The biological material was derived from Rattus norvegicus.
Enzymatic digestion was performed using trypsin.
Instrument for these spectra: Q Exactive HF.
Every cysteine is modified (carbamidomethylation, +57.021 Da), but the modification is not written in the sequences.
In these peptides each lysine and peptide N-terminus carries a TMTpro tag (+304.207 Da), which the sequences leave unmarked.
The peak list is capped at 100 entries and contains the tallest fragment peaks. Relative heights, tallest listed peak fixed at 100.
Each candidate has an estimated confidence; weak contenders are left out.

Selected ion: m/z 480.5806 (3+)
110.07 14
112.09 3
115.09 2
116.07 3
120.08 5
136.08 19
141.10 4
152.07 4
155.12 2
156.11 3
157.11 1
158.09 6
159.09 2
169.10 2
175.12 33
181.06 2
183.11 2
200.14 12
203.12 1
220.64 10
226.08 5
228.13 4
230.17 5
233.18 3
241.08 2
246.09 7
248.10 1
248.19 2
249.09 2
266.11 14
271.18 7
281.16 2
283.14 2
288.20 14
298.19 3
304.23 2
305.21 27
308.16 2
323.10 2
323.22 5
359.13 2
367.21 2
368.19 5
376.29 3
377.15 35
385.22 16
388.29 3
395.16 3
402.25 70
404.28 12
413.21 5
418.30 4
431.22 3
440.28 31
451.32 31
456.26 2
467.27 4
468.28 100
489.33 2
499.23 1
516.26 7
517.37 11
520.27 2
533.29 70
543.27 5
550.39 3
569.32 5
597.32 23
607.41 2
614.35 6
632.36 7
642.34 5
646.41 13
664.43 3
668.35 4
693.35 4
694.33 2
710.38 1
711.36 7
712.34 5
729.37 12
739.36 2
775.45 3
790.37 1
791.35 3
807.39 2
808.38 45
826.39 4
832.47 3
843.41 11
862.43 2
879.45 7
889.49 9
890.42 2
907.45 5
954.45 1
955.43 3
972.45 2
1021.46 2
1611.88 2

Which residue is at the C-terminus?
Arginine (R).

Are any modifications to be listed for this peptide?
Yes, list oxidation on M2.

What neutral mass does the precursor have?
First m/z − 1.00728, then × 3: 1438.720 Da.

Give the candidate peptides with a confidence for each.
YM[+15.9949]IVDEGHR 85%; or YM[+15.9949]IDVEGHR 10%

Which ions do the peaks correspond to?
110.07,immonium H
112.09,immonium R-NH3
136.08,immonium Y
157.11,y1-H2O
158.09,y1-NH3
175.12,y1
305.21,whole tag
413.21,y7^2
440.28,a1
468.28,b1
712.34,y6
954.45,y8-H2O
955.43,y8-NH3
972.45,y8

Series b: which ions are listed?
b1.

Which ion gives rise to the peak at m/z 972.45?
You are looking at y8 at m/z 972.45, which corresponds to the last 8 residues (MIVDEGHR), charge 1+.

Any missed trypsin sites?
Zero missed sites.

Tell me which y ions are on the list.
y1, y6, y7 and y8.